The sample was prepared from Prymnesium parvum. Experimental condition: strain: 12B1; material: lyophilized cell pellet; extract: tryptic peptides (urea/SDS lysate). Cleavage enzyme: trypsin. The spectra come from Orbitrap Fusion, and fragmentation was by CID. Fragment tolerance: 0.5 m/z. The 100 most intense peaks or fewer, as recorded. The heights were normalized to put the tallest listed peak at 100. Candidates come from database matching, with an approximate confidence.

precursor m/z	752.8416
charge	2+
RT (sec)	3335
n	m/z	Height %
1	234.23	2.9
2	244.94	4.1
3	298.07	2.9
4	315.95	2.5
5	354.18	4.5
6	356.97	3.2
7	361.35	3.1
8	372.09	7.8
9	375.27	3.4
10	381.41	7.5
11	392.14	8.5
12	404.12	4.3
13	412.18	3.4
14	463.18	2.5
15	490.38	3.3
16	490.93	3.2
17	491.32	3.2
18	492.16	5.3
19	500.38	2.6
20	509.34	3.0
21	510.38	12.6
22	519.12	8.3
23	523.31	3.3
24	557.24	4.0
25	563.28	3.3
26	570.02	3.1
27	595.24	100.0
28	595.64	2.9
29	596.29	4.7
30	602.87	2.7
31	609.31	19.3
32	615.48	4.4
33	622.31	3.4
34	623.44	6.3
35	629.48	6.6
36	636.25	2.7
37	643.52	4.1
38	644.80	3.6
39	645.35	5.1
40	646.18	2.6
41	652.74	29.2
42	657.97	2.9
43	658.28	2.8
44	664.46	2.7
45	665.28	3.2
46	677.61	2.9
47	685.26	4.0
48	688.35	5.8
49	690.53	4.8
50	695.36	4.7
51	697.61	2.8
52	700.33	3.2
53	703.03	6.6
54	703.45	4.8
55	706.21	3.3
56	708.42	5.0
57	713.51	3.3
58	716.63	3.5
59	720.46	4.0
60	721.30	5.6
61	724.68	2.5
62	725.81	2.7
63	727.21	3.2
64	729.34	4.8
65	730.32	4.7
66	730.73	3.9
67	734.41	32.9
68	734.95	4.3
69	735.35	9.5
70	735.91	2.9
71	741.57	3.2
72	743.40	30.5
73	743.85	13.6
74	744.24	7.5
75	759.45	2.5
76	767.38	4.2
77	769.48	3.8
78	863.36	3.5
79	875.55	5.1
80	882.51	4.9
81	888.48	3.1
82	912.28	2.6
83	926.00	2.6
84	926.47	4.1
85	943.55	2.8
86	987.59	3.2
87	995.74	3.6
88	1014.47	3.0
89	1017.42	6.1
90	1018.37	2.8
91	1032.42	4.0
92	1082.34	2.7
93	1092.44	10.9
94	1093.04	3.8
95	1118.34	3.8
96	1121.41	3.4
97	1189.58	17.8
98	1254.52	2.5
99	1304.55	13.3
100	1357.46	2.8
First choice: VTDPPLDDEMSTGK, probability 0.99
Modified residues: none | Bond coverage: 8 of 13 | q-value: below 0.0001 | Precursor neutral mass: 1503.669 Da | Residues the ladder does not order: V1-T2, D8-E9, S11-K14
What each peak is: 392.14 y4 | 523.31 y5 | 767.38 y7 | 882.51 y8 | 1092.44 y10 | 1189.58 y11 | 595.24 y11²⁺ | 1304.55 y12 | 652.74 y12²⁺ | 510.38 b5 | 623.44 b6 | 720.46 b7-H2O | 743.40 p-H2O²⁺